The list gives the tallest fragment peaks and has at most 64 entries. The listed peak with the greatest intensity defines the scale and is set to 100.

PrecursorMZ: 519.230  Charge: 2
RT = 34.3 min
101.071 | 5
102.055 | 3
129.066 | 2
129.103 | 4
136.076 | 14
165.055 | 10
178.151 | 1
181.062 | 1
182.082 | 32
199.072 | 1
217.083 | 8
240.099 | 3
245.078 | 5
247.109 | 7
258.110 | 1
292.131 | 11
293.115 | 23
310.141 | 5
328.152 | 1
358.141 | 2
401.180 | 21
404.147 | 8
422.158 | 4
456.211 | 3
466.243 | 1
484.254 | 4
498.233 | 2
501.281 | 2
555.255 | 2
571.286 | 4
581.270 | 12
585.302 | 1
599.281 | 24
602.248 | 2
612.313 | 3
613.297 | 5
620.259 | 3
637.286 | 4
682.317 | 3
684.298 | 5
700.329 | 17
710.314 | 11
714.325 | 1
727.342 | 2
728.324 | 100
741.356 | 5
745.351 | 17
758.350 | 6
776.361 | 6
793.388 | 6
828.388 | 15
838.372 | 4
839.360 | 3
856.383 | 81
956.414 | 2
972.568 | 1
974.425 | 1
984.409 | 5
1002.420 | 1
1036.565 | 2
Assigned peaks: y1 +Y 182.082; y2 +Q 310.141; y5 +PTE 637.286; y6 +R 793.388; b2 +DE 245.078; b3 +R 401.180; b4 +P 498.233; b5 +T 599.281; b6 +E 728.324; b7 +Q 856.383; y2-H2O 292.131; y2-NH3 293.115; y3-NH3 422.158; y5-NH3 620.259; y6-NH3 776.361; b5-H2O 581.270; b6-H2O 710.314; b7-H2O 838.372; b7-NH3 839.360; a2 217.083; a5 571.286; a6 700.329; a7 828.388; internal EQ-H2O 240.099; internal EQ 258.110; internal PTE 328.152; internal PTEQ 456.211; internal ERPT 484.254; imm(Q) 101.071; imm(E) 102.055; imm(Y) 136.076
Interpretation: DERPTEQY
How sure: firm, 99%
Alternative assignments: -
Mods: none; Formula: C43H64N12O18; Theoretical neutral mass: 1036.4462 Da; Organism: Homo sapiens; Observed mass: 1036.445 Da; Order taken from the database: D1-E2

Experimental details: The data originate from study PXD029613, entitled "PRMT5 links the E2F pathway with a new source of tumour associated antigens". Biological source: Homo sapiens. Sample conditions: strain: HCT116; material: colon cancer cells. The peptides went into the measurement without being digested by a protease. Instrument used: Orbitrap Fusion Lumos.